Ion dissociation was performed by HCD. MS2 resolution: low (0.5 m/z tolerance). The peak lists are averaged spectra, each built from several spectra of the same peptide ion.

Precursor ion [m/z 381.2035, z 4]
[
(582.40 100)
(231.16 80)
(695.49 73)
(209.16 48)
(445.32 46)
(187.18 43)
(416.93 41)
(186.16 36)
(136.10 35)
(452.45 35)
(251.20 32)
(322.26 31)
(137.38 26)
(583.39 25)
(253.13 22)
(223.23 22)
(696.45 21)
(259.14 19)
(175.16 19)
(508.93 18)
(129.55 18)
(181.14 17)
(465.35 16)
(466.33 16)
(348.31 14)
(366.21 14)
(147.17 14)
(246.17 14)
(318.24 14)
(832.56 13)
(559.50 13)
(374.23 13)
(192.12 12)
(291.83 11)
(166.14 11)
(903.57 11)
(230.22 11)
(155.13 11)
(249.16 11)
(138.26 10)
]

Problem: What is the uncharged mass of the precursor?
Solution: Multiplying (m/z − 1.00728) by 4 gives a neutral mass of 1520.785 Da.

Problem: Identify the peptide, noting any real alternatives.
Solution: EFGATLAHLHAQAR
ID confidence: 99%

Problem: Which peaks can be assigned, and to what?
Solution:
mz,ion
175.16,y1
246.17,y2
374.23,y3
445.32,y4
223.23,y4 2+
582.40,y5
291.83,y5 2+
695.49,y6
348.31,y6 2+
832.56,y7
416.93,y7 2+
903.57,y8
452.45,y8 2+
508.93,y9 2+
559.50,y10 2+
465.35,y13 3+
259.14,b2-H2O
249.16,a2
583.39,y5 iso1
696.45,y6 iso1

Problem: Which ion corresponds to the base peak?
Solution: The signal at m/z 582.40 corresponds to y5, namely the last 5 residues (HAQAR), charge 1+.

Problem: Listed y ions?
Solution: y1, y2, y3, y4, y5, y6, y7, y8, y9, y10 and y13.